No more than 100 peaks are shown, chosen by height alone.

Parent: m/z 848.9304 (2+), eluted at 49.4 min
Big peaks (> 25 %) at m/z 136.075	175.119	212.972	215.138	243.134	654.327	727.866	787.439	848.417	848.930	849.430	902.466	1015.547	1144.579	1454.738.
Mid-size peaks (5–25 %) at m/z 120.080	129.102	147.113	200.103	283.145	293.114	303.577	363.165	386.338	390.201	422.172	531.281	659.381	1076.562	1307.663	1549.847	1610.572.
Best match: IEFYELDQKENIR
How sure: confident
Modified residues: none
Chemical formula: C76H117N19O25
Theoretical neutral mass: 1695.8468 Da
Precursor error: -0.3 ppm
Cleavages seen: 9 of 12
From protein: Phosphomannomutase 2 (PMM2, Q3SZJ9)
Taxon: Bos taurus
Observed mass: 1695.846 Da
Ions assigned: 849.430: prec(2+)+i; 848.930: prec(2+); 243.134: b2; 902.466: y7; 727.866: y11(2+); 654.327: y10(2+); 136.075: imm(Y); 1015.547: y8; 215.138: a2; 1144.579: y9; 787.439: y6; 175.119: y1; 1454.738: y11; 1307.663: y10; 390.201: b3; 120.080: imm(F); 659.381: y5; 531.281: y4; 293.114: int YE

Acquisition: The material is from Bos taurus. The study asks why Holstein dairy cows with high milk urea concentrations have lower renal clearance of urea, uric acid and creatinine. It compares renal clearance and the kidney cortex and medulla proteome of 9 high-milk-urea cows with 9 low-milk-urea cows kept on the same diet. Conditions of this sample: strain: German Holstein; material: kidney cortex and medulla; medium: total mixed ration, 15% crude protein. The proteins underwent trypsin digestion. The instrument in this experiment was Q Exactive HF.